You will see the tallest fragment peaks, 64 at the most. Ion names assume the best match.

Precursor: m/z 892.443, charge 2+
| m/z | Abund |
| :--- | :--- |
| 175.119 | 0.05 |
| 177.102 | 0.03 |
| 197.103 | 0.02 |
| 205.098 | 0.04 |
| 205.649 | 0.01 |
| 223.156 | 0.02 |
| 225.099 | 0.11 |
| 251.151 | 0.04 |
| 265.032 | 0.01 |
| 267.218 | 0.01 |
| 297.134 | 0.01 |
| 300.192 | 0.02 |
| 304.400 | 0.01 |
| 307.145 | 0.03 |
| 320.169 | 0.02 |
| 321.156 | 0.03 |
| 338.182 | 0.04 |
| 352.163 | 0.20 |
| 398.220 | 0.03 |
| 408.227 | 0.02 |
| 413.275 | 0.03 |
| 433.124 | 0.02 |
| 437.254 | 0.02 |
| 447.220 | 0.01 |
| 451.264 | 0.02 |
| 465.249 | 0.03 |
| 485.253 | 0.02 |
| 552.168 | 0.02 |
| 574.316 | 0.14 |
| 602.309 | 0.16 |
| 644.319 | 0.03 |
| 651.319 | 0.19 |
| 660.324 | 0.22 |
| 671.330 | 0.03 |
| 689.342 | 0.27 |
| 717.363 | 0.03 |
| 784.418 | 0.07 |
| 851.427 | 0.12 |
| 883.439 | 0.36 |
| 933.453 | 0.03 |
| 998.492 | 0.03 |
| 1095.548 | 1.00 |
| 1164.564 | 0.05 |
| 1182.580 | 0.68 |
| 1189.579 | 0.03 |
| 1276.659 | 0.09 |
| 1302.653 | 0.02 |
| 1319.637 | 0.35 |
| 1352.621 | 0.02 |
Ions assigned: 175.119 = y(1) +R, 338.182 = y(2) +Y, 451.264 = y(3) +I, 851.427 = y(7), 998.492 = y(8) +F, 1095.548 = y(9) +P, 1182.580 = y(10) +S, 1319.637 = y(11) +H, 660.324 = y(11)^2, 205.098 = b(2) +GF, 352.163 = b(3) +F, 465.249 = b(4) +L, 602.309 = b(5) +H, 689.342 = b(6) +S, 933.453 = b(8) +PF, 320.169 = y(2)-H2O, 321.156 = y(2)-NH3, 1164.564 = y(10)-H2O, 651.319 = y(11)-H2O^2, 671.330 = b(6)-H2O, 177.102 = a(2), 437.254 = a(4), 574.316 = a(5), 883.439 = precursor-H2O^2, 197.103 = int(HS-CO), 223.156 = int(LH-CO), 225.099 = int(HS), 251.151 = int(LH), 398.220 = int(FLH), 408.227 = int(FFL), 485.253 = int(FLHS)
Peptide: GFFLHSPFPSSEIYR
Reliability: 0.99
Cleavages seen: 10 of 14
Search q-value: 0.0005
Measured neutral mass: 1782.871 Da
Specificity: one end was not made by the enzyme
Order not fixed by the main ion series: G1-F2, P9-E12

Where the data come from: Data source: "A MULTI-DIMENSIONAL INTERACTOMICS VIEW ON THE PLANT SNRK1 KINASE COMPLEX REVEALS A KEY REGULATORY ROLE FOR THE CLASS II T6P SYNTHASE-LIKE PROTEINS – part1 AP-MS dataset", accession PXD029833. Biological source: Arabidopsis thaliana. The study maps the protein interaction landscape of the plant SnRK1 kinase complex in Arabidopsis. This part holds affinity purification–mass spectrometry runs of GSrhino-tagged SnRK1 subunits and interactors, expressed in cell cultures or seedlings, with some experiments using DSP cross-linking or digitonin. Cleaved with trypsin.